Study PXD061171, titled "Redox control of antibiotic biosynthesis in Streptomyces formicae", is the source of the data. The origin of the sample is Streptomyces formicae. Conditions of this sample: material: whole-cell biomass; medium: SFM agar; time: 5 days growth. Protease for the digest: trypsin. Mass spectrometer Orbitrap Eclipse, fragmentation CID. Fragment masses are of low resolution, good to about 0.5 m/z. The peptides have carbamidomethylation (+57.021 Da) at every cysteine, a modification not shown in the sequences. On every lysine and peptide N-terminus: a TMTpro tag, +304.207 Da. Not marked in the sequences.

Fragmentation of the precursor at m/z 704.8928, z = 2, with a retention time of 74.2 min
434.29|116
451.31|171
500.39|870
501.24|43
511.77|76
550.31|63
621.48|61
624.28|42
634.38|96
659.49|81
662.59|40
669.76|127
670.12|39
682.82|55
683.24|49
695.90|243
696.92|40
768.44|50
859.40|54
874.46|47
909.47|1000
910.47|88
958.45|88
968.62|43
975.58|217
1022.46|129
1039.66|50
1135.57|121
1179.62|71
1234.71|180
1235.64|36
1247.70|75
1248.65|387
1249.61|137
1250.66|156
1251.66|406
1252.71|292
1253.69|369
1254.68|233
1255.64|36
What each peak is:
b1	434.29
y4	500.39
y4 isotope	501.24
b3	634.38
parent-H2O²⁺	695.90
y7	874.46
b5	909.47
b5 isotope	910.47
y8-NH3	958.45
y8	975.58
b6	1022.46
b7	1135.57
b8	1234.71
b8 isotope	1235.64
Best candidate: ETVCDLLVR
Estimated probability: 99%
Molecular formula: C54[13C]7H106N14[15N]2O19S; Calculated mass: 1407.7716 Da; Precursor error: -0.4 ppm; Explained intensity: 51%; Bonds covered: 7 of 8; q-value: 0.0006; Protein: Transcriptional regulator, TetR family (KY5_1173c, A0A291Q383); Organism: Streptomyces formicae